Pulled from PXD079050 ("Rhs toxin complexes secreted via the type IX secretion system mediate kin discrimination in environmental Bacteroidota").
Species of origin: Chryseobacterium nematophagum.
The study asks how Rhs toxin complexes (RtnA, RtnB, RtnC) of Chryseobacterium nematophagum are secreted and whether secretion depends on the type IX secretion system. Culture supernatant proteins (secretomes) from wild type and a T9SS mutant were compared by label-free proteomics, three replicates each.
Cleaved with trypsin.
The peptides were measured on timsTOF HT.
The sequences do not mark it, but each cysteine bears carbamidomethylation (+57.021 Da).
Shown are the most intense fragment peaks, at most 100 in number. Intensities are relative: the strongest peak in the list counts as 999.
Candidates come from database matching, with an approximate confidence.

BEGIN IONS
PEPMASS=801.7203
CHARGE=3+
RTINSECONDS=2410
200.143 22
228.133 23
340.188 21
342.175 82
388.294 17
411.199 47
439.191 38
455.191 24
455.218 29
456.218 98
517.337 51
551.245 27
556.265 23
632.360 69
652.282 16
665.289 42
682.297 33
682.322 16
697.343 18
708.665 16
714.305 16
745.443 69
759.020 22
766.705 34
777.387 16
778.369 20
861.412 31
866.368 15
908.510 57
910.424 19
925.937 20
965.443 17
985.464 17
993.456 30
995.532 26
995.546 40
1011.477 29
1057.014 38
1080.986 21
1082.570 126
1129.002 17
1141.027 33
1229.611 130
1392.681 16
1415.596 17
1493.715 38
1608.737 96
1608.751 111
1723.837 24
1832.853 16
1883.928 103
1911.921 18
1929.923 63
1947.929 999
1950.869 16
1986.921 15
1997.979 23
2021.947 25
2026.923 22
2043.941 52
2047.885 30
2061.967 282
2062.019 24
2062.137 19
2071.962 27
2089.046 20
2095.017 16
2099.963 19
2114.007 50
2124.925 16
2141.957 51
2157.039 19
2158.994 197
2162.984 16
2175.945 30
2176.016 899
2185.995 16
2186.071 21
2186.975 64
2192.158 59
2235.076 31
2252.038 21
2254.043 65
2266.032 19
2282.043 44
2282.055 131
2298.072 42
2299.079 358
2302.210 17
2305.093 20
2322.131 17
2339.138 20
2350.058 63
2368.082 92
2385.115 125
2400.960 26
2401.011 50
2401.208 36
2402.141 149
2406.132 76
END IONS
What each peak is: 200.143: a2, 228.133: b2, 340.188: int(PEI), 342.175: b3, 388.294: y3, 439.191: b4-NH3, 455.191: int(NNPE), 456.218: b4, 517.337: y4, 556.265: int(PEIDT), 632.360: y5, 665.289: b6-NH3, 682.322: b6, 745.443: y6, 777.387: b7-H2O, 778.369: b7-NH3, 861.412: y14^2, 908.510: y7, 910.424: b8, 925.937: y15^2, 965.443: y16-H2O^2, 993.456: b9-H2O, 995.546: y8, 1011.477: b9, 1082.570: y9, 1129.002: b19^2, 1229.611: y10, 1392.681: y11, 1493.715: y12, 1608.751: y13, 1832.853: y15-H2O, 1883.928: y16-CH4SO, 1929.923: y16-H2O, 1947.929: y16, 1997.979: y17-CH4SO, 2043.941: y17-H2O, 2061.967: y17, 2158.994: y18-NH3, 2176.016: y18
Call: NINNPEIDTYM[Oxidation]SSYIDELKK [0.99]
Molecular formula: C104H163N25O38S
Matched intensity: 61%
Bond coverage: 17 of 19
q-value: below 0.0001
From protein: Metalloprotease (D1632_01470, A0A3M7LD28)
Protein positions: 261-280
Residues the ladder does not order: N1-I2, L18-K19